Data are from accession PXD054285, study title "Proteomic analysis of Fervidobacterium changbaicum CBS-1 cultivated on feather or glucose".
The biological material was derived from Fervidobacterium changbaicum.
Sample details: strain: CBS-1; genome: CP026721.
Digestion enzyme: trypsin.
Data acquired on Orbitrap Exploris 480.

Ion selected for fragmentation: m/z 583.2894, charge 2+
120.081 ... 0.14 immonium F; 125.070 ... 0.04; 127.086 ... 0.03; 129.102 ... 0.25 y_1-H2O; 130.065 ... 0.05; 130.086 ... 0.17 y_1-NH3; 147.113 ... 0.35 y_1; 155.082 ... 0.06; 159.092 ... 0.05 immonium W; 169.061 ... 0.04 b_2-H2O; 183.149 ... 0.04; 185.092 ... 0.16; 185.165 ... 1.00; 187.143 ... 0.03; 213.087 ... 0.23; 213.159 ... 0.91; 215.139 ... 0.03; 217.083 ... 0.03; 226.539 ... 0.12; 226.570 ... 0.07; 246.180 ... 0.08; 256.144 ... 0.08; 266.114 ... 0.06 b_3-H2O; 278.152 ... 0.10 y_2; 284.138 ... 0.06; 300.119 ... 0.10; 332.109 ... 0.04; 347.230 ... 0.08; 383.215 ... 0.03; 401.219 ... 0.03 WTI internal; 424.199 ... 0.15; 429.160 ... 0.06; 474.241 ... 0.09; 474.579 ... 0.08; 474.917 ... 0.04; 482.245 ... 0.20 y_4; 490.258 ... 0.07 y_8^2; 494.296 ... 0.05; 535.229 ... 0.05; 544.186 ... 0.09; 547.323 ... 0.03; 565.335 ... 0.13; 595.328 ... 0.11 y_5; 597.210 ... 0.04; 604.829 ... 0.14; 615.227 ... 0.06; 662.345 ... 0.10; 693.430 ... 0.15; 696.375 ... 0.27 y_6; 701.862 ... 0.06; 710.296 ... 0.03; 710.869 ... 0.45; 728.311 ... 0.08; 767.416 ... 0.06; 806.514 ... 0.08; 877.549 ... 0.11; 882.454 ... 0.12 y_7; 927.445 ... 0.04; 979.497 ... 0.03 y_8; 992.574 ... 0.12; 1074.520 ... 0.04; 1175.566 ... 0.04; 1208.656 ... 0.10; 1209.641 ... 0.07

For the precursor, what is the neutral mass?
It is 1164.564 Da, since (m/z − 1.00728) × 2 gives that value.

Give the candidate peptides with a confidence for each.
EGPWTIGFMK, very strong

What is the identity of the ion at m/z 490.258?
It is y_8^2 at m/z 490.258: the last 8 residues (PWTIGFMK), charge 2+.

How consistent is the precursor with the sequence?
Calc. m/z 583.2892, error +0.4 ppm.

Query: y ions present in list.
y1, y2, y4, y5, y6, y7 and y8.